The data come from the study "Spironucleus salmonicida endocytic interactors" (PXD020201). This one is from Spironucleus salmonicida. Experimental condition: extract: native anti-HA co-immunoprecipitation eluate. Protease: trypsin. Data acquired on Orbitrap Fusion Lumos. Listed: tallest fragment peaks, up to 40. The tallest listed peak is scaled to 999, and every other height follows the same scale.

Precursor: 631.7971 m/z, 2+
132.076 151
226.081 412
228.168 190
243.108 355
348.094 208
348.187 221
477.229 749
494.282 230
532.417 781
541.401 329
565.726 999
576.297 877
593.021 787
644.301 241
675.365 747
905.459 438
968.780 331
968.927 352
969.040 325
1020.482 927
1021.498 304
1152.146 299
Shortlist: {"NQDETVVENSK": "near certain, 99%"}
Error: +0.8 ppm
Cleavages seen: 6 of 10
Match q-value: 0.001
Neutral mass: 1261.580 Da
Marked peaks: {"348.187": "y3", "477.229": "y4", "576.297": "y5", "675.365": "y6", "905.459": "y8", "1020.482": "y9", "243.108": "b2", "226.081": "b2-NH3"}